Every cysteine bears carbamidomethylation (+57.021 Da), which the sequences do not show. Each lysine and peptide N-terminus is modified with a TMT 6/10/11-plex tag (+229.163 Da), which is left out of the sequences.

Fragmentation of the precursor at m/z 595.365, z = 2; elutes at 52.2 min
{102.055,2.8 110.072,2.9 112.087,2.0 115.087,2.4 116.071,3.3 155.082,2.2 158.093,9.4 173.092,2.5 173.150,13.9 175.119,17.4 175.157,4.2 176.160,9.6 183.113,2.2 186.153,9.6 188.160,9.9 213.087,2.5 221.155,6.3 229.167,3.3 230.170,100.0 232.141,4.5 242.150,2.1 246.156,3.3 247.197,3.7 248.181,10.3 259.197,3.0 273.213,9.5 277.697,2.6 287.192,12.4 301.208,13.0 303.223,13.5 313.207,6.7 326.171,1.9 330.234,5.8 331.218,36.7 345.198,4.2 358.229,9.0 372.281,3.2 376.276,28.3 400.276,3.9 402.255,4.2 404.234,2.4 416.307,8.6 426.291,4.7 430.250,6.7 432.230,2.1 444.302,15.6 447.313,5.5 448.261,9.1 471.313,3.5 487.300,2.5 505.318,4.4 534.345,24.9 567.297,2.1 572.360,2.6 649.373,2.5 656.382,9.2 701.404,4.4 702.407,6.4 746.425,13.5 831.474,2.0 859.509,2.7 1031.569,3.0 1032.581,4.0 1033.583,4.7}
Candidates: {"TLPDSAK": "99%"}
Bonds covered: 6 of 6
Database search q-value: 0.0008
Precursor neutral mass: 1188.715 Da
Order not fixed by the main ion series: none
Peaks accounted for: 230.170 -> intact tag, 303.223 -> a1, 326.171 -> int. LPD, 331.218 -> b1, 376.276 -> y1, 416.307 -> a2, 426.291 -> b2-H2O, 444.302 -> b2, 447.313 -> y2, 534.345 -> y3, 649.373 -> y4, 656.382 -> b4, 746.425 -> y5, 859.509 -> y6

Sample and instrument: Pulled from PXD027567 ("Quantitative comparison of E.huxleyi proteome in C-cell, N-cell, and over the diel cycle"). Sample from Emiliania huxleyi. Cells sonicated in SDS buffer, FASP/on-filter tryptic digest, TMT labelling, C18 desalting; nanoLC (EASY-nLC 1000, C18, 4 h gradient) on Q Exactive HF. The digestion used trypsin. Acquired on Q Exactive HF with HCD.